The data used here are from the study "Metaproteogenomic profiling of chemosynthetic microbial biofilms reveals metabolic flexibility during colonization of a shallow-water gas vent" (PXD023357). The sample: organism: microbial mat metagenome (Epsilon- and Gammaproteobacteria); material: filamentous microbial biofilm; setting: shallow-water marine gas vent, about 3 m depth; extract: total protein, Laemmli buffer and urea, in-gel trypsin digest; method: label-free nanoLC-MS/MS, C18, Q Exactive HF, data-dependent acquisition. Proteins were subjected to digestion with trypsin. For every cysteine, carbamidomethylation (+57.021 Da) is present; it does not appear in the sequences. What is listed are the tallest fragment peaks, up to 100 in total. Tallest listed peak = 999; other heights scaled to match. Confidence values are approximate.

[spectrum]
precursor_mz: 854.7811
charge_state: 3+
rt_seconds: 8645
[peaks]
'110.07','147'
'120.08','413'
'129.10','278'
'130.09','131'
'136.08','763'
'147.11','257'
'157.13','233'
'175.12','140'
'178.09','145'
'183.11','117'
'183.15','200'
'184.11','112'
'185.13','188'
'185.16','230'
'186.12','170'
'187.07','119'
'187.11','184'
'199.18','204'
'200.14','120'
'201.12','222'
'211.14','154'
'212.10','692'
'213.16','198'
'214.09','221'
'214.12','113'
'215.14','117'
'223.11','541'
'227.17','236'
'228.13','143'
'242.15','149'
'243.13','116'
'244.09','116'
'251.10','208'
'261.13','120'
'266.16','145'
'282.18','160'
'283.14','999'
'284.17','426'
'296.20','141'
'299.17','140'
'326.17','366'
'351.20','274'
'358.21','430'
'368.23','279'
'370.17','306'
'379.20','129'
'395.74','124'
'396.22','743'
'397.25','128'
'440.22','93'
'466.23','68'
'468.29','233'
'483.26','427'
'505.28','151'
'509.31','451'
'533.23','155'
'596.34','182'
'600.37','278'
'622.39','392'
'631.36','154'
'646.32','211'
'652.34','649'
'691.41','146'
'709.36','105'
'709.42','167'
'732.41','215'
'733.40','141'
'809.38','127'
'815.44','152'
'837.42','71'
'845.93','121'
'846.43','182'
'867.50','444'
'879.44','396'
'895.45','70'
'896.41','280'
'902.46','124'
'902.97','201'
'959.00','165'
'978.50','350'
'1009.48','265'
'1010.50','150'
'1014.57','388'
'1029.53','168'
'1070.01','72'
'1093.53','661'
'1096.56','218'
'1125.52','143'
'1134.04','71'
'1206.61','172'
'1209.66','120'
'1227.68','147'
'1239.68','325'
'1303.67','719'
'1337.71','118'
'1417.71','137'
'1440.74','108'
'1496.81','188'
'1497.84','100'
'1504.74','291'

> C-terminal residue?
K = lysine.

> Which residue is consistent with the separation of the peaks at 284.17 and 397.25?
The gap equals 113.08 and corresponds to leucine or isoleucine (L/I), which has a residue mass of 113.08.

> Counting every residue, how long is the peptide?
Its length is 23 residues.

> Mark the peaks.
imm. H = 110.07, y1-H2O = 129.10, y1-NH3 = 130.09, imm. Y = 136.08, y1 = 147.11, a2 = 223.11, b2 = 251.10, y2-H2O = 266.16, int(PNA) = 283.14, y2 = 284.17, int(NAI) = 299.17, int(PLD) = 326.17, int(SPNA) = 370.17, int(PNAI) = 396.22, y3 = 397.25, y7^2 = 440.22, y4 = 468.29, int(PNAII) = 509.31, b5 = 533.23, int(PNAIII) = 622.39, y5 = 631.36, b6 = 646.32, y11^2 = 652.34, y12^2 = 709.36, y7-CH4SO = 815.44, y15-NH3^2 = 837.42, y15^2 = 845.93, y15^2 13C = 846.43, y7 = 879.44, y16^2 = 902.46, y16^2 13C = 902.97, y17^2 = 959.00, y8 = 978.50, y9-CH4SO = 1029.53, y9 = 1093.53, y10 = 1206.61, y11-CH4SO = 1239.68, y11 = 1303.67, y12 = 1417.71, y13-CH4SO = 1440.74, y13 = 1504.74

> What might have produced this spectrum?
{"YSPNAIIISVSNPLDVM(+15.99)TYAIHK": "almost certain, 99%"}

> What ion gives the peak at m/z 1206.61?
The ion y10 gives the peak at m/z 1206.61; it corresponds to the last 10 residues (LDVMTYAIHK), charge 1+.

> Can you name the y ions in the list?
y1, y2, y3, y4, y5, y7, y8, y9, y10, y11, y12, y13, y15, y16 and y17.

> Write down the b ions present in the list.
b2, b5 and b6.

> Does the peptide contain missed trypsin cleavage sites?
The peptide contains none.